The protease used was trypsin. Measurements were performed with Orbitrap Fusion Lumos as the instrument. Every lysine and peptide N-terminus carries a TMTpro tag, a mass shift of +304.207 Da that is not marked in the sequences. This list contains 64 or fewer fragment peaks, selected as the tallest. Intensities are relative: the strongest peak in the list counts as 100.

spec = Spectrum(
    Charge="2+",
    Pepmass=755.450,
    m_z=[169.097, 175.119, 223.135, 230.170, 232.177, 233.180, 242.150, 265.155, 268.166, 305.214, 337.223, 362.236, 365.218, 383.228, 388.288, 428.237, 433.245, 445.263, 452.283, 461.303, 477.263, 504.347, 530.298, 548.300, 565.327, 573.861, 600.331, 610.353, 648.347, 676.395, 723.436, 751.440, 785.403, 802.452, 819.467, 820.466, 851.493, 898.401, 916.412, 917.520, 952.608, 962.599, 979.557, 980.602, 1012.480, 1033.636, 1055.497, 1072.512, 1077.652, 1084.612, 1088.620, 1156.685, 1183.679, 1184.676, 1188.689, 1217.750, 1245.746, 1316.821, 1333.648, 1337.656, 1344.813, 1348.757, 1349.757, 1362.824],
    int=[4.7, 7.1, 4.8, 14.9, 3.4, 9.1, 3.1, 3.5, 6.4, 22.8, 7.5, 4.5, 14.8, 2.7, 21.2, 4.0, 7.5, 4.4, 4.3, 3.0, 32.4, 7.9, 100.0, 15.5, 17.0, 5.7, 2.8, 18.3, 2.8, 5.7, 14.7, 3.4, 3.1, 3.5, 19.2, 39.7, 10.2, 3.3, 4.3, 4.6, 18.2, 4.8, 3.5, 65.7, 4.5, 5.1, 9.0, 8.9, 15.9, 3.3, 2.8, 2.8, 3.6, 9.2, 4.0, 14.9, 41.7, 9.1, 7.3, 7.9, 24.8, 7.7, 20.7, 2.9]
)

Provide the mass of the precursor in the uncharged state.
1508.885 Da, calculated as (m/z − 1.00728) × 2.

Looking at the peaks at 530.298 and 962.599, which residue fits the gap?
Measured gap 432.301 versus residue mass 432.302: a match to lysine (K) with a TMTpro tag.

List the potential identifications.
GDAKPPAVF
Est. probability: 99%

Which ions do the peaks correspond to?
265.155  y2
433.245  y4
530.298  y5
962.599  y6
1033.636  y7
362.236  b1
477.263  b2
548.300  b3
980.602  b4
1077.652  b5
1245.746  b7
1344.813  b8
952.608  a4
1217.750  a7
1316.821  a8
169.097  internal PA
268.166  internal PAV
365.218  internal PPAV
504.347  internal AK
305.214  tag ion

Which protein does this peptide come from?
Mast cell protease 4 (Mcpt4, P21812), residues 221 to 229.

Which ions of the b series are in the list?
b1, b2, b3, b4, b5, b7 and b8.